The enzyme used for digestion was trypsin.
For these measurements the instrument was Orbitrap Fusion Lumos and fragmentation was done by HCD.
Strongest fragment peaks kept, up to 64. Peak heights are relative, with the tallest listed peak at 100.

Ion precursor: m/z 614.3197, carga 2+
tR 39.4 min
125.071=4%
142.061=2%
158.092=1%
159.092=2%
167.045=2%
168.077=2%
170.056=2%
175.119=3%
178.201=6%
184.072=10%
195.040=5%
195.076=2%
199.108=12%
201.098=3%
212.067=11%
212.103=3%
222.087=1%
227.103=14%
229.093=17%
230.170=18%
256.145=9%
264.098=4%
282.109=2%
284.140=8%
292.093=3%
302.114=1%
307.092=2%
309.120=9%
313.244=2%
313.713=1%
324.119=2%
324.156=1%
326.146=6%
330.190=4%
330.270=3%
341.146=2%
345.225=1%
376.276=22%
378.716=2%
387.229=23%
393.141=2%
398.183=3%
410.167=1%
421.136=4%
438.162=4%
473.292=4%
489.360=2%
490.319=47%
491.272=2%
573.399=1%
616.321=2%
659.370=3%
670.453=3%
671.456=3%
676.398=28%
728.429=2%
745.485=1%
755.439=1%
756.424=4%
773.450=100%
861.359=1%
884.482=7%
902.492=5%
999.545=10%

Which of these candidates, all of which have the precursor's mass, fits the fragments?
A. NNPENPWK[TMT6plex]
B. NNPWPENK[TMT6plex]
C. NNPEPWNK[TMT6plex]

Answer: C, NNPEPWNK[TMT6plex]. Number of matched b and y ions: 7 for A, 6 for B and 9 for C.

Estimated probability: 99%
Peak labels:
immonium W: 159.092
int PE-CO: 199.108
a2: 201.098
b2-NH3: 212.067
int NP: 212.103
int PE: 227.103
b2: 229.093
whole tag: 230.170
int PW-CO: 256.145
int PW: 284.140
b3-NH3: 309.120
int PEP: 324.156
b3: 326.146
int NPE: 341.146
y1: 376.276
y4-NH3^2+: 378.716
y4^2+: 387.229
int PWN: 398.183
b4-NH3: 438.162
y2-NH3: 473.292
y2: 490.319
y6-H2O^2+: 491.272
y3-NH3: 659.370
y3: 676.398
y4-H2O: 755.439
y4-NH3: 756.424
y4: 773.450
y5-H2O: 884.482
y5: 902.492
y6: 999.545